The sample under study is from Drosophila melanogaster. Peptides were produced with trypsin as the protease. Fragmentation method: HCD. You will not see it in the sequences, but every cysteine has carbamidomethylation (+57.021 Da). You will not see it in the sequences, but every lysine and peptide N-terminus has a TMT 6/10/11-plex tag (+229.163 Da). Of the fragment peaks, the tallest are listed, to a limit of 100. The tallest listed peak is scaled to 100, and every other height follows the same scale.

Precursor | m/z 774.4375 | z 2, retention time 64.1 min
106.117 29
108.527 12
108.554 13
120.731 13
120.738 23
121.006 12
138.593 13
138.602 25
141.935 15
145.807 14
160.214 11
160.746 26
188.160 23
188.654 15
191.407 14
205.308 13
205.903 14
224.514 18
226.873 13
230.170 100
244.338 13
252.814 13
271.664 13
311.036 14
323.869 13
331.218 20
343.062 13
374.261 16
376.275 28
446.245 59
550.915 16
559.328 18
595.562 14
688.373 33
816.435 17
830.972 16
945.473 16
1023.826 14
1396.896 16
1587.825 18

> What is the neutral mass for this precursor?
1546.860 Da, the result of (m/z minus 1.00728) times 2.

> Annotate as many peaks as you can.
230.170 whole tag, 331.218 b1, 376.275 y1, 446.245 b2, 559.328 b3, 688.373 b4, 816.435 b5, 945.473 b6

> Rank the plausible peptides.
TDLEQENIK (99%)

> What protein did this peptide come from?
Probable protein phosphatase CG10417 (CG10417, Q7K4Q5), residues 626 to 634.